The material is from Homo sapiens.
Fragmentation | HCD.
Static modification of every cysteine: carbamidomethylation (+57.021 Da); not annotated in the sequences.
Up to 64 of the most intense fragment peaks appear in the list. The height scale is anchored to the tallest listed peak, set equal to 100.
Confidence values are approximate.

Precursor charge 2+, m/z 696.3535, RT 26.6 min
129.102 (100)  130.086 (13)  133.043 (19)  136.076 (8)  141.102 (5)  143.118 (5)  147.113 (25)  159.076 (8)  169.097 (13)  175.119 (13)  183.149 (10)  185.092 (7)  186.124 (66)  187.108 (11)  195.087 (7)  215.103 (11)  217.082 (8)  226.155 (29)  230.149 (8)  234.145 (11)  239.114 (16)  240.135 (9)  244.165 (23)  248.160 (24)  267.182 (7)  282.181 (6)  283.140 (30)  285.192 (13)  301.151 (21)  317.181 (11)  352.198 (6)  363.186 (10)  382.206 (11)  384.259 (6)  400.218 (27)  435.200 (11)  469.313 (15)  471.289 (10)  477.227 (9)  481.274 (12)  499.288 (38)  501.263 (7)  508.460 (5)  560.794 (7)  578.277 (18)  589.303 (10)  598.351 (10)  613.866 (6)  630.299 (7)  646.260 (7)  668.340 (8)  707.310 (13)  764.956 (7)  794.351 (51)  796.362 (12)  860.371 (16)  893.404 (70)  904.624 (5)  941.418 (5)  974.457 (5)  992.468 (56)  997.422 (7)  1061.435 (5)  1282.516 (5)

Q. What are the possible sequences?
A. VDGKVVSETNDTK - 99%

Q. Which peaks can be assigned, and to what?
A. 129.102 [y1-H2O], 893.404 [y8], 794.351 [y7], 499.288 [b5], 400.218 [b4], 147.113 [y1], 248.160 [y2], 301.151 [int DGK], 578.277 [y5], 130.086 [y1-NH3], 707.310 [y6], 285.192 [int GKV], 481.274 [b5-H2O], 382.206 [b4-H2O], 187.108 [a2], 215.103 [b2], 363.186 [y3], 598.351 [b6], 589.303 [y11++], 471.289 [a5], 477.227 [y4], 230.149 [y2-H2O], 560.794 [y10++], 384.259 [int GKVV]

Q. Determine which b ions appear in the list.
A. b2, b4, b5 and b6.